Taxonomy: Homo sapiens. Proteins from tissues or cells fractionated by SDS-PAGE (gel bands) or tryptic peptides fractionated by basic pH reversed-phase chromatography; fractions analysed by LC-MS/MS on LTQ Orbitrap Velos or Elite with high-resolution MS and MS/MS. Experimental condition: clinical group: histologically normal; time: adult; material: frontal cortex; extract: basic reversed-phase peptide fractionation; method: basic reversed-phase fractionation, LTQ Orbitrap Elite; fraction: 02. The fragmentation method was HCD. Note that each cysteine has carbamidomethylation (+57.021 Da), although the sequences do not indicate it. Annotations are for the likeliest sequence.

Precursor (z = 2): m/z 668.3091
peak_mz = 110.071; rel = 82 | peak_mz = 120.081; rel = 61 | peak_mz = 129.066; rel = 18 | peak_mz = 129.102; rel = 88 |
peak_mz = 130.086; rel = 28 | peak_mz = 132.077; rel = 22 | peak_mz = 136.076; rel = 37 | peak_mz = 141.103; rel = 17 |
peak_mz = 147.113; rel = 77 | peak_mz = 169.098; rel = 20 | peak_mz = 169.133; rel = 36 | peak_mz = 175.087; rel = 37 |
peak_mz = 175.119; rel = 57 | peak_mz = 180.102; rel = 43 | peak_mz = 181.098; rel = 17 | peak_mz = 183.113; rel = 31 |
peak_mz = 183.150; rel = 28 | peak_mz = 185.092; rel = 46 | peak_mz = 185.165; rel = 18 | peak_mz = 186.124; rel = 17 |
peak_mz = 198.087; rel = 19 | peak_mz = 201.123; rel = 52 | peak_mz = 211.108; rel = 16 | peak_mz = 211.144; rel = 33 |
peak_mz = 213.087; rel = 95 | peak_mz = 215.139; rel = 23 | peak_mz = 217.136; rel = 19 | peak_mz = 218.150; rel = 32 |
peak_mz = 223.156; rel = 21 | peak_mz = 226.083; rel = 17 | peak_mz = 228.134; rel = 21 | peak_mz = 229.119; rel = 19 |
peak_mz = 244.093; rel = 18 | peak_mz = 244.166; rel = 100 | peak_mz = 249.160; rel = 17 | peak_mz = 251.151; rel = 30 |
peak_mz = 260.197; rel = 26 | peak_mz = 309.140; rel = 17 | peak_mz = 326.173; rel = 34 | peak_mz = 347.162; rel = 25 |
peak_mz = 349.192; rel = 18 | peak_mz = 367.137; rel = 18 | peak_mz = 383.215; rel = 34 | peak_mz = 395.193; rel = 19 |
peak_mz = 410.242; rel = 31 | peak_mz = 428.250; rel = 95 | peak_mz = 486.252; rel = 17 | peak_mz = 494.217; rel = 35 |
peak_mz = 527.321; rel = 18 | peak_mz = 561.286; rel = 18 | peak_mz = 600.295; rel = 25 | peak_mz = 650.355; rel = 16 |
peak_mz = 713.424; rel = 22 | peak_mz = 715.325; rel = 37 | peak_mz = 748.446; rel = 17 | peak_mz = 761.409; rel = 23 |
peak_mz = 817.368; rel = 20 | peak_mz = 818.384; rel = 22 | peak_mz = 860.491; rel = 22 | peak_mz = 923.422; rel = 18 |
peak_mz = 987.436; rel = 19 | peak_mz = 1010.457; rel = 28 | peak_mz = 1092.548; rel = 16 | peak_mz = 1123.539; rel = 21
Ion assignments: 147.113 = y1, 218.150 = y2, 349.192 = y3, 486.252 = y4, 600.295 = y5, 715.325 = y6, 923.422 = y8, 1010.457 = y9, 1123.539 = y10, 213.087 = b2, 326.173 = b3, 987.436 = b9, 494.217 = b9 2+, 129.102 = y1-H2O, 130.086 = y1-NH3, 201.123 = y2-NH3, 395.193 = b4-H2O, 185.092 = a2, 367.137 = int HN(deam)N, 110.071 = H immonium
Peptide: PDLSAHN(deam)NHMAK - 95%
Modified residues: deamidation on N7 | Chemical formula: C55H86N18O19S | Monoisotopic mass: 1334.6037 Da | Precursor mass error: -0.1 ppm | Bond coverage: 9 of 11 | Protein: Creatine kinase B-type (CKB, P12277) | Protein positions: 21-32 | Organism: Homo sapiens